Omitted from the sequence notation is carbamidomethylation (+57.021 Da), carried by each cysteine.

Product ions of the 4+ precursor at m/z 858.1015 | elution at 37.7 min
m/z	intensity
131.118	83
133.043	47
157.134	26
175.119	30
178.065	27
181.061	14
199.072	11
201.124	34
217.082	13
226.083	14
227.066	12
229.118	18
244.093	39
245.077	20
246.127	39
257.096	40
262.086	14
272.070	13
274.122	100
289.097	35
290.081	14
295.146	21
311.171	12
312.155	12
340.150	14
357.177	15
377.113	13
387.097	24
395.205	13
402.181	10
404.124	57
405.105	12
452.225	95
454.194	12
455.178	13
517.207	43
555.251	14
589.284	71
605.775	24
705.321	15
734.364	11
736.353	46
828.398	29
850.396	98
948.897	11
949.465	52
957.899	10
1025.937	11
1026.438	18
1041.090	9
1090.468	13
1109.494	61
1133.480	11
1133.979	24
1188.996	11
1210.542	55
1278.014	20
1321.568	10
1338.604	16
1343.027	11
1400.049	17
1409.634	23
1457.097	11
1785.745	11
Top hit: LCQDIDECESGAHQCSEAQTCVNFHGGYR via the M+1 peak, 90%
Modifications: only the fixed ones
Share of listed intensity explained: 77%
Bond coverage: 19 of 28
From protein: EGF-containing fibulin-like extracellular matrix protein 2 (EFEMP2, O95967)
Protein positions: 280-308
Species: Homo sapiens
Neutral mass: 3428.377 Da (M+1 peak)
Order not fixed by the main ion series: L1-C2, D6-E7, C8-E9, S10-A12, H13-Q14, C15-E17, G27-Y28
Matched peaks: 274.12 b2, 850.40 y7, 452.23 y4, 589.28 y5, 1109.49 y9, 404.12 internal CQD, 1210.54 y10, 949.47 y8, 133.04 imm. C(cam), 736.35 y6, 517.21 b4, 244.09 internal QD, 289.10 internal CQ, 201.12 internal DI-CO, 175.12 y1, 387.10 internal DEC-H2O, 1133.98 y20^2 iso1, 605.78 y10^2, 1409.63 y12, 295.15 y5^2, 1278.01 y22^2, 245.08 internal DE, 1026.44 y17^2 iso1, 229.12 internal DI, 1400.05 y24^2, 1338.60 y11, 705.32 y12^2, 357.18 internal QDI, 290.08 internal EC, 262.09 internal TC, 555.25 y9^2, 395.21 y3, 377.11 internal CES, 272.07 internal EC-H2O, 217.08 internal ES, 227.07 internal DE-H2O, 405.11 internal DEC, 948.90 y16-NH3^2, 1189.00 y21-H2O^2, 199.07 internal ES-H2O, 1025.94 y17^2, 1133.48 y20^2, 1785.75 y15, 1321.57 y11-NH3, 402.18 b3

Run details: The sample is from Homo sapiens. Conditions of this sample: clinical group: histologically normal; time: fetal; material: ovary; extract: basic reversed-phase peptide fractionation; method: basic reversed-phase fractionation, LTQ Orbitrap Elite; fraction: 15. Peptides were generated by digestion with trypsin. Peptides were fragmented with HCD.